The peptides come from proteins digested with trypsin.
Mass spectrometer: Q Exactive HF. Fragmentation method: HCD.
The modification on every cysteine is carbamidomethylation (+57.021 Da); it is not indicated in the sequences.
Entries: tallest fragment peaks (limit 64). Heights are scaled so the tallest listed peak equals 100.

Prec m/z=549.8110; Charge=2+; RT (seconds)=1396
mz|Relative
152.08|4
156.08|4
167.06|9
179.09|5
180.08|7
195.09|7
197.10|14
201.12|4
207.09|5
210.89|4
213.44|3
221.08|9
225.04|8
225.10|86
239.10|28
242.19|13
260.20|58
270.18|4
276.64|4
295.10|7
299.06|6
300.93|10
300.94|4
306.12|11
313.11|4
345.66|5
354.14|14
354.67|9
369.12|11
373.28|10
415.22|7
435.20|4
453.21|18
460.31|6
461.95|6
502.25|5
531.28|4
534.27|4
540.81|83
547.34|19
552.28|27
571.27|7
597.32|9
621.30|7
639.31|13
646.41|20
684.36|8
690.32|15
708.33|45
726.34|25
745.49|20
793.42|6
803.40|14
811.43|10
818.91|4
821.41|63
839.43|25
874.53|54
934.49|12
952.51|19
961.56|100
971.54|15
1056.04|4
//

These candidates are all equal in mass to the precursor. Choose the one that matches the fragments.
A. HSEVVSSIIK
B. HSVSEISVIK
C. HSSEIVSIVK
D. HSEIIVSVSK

A
How many b and y ions does each candidate match? 17 for A, 6 for B, 4 for C and 6 for D.

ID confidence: 0.99
Explained peaks:
197.10 a2
201.12 SI internal
207.09 b2-H2O
225.10 b2
242.19 y2-H2O
260.20 y2
276.64 b5²⁺
354.14 b3
354.67 b7-H2O²⁺
373.28 y3
415.22 SEVV internal
435.20 b4-H2O
453.21 b4
460.31 y4
534.27 b5-H2O
540.81 parent-H2O²⁺
547.34 y5
552.28 b5
621.30 b6-H2O
639.31 b6
646.41 y6
708.33 b7-H2O
726.34 b7
745.49 y7
811.43 a8
821.41 b8-H2O
839.43 b8
874.53 y8
934.49 b9-H2O
952.51 b9
961.56 y9